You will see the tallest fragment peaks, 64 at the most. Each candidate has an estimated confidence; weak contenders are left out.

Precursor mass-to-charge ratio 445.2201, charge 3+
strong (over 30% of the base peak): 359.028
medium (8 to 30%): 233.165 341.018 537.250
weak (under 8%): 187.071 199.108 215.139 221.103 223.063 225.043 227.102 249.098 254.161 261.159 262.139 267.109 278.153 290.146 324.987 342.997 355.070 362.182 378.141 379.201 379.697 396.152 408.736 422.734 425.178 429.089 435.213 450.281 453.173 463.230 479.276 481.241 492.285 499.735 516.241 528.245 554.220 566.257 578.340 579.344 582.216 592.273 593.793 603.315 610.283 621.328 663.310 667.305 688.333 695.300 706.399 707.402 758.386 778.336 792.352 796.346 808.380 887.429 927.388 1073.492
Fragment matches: y2 = 278.153, y3 = 379.201, y4 = 492.285, y5 = 621.328, y6 = 758.386, y6++ = 379.697, y7 = 887.429, y9 = 1073.492, y9++ = 537.250, y10++ = 593.793, b2 = 261.159, y5-H2O = 603.315, y7-H2O++ = 435.213, y8-H2O++ = 499.735, y9-H2O++ = 528.245, a2 = 233.165, internal EEH-H2O = 378.141, internal EEH = 396.152, internal GEEH = 453.173, internal HEIT = 481.241
Best candidate: FLGEEHEITMK, near certain, 99%
Modifications: none
Elemental formula: C59H92N14O19S
Mass error: +0.1 ppm
Intensity explained: 28%
Backbone bonds with an ion: 8 of 10
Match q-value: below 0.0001
Taxon: Chlorobaculum tepidum

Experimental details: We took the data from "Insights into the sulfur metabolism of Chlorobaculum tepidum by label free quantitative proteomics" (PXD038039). Taxon: Chlorobaculum tepidum TLS. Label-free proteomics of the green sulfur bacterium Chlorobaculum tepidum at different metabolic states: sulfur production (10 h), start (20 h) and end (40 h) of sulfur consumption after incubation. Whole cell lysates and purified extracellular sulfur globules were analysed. Sample conditions: material: whole cell lysate; time: 40 hours post incubation. Proteolysis was carried out with trypsin. Fragmented by HCD.